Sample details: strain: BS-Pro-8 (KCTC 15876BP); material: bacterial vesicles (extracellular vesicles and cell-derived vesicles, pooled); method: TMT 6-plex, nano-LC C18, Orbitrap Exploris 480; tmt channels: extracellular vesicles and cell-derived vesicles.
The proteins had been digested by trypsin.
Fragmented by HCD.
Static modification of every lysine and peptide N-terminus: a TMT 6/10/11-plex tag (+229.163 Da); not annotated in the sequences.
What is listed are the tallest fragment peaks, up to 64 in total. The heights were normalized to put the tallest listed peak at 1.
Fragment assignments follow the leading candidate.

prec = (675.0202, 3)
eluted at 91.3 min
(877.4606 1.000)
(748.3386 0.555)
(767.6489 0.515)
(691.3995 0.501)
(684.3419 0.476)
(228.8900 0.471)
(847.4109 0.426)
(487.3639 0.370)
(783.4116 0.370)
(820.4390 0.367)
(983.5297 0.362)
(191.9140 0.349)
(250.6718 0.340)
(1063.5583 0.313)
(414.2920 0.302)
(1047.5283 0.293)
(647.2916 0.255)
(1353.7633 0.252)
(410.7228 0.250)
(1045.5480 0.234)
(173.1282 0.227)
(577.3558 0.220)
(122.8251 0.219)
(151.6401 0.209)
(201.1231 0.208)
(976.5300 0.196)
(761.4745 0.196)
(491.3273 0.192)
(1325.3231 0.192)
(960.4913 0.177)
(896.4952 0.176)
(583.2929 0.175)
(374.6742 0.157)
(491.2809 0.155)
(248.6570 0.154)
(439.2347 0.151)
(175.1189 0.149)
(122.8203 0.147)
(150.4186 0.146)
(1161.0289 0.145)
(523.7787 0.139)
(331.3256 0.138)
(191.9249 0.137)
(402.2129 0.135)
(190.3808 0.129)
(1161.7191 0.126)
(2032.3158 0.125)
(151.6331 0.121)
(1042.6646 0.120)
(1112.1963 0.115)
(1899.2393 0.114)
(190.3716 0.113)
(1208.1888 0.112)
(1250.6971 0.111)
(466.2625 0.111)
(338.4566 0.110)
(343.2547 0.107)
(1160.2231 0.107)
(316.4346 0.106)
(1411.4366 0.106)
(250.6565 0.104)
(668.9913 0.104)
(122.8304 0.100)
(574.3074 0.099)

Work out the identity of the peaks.
175.1189 (y1), 647.2916 (y5), 748.3386 (y6), 374.6742 (y6 2+), 847.4109 (y7), 960.4913 (y8), 1047.5283 (y9), 343.2547 (b1), 414.2920 (b2), 577.3558 (b3), 691.3995 (b4), 820.4390 (b5), 877.4606 (b6), 976.5300 (b7), 1063.5583 (b8), 583.2929 (y5-CH4SO), 684.3419 (y6-CH4SO), 783.4116 (y7-CH4SO), 896.4952 (y8-CH4SO), 983.5297 (y9-CH4SO), 1045.5480 (b8-H2O)

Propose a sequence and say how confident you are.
{"IAYNEGVSLVTTM[Oxidation]SHR": 0.99}

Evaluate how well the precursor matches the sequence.
Calculated m/z 675.0208 implies an error of -1.0 ppm.

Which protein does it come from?
PTS fructose transporter subunit IID (CYJ91_11240, A0AAP8LV80), residues 163 to 178 (shared; other genes: 2).

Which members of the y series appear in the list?
y1, y5, y6, y7, y8 and y9.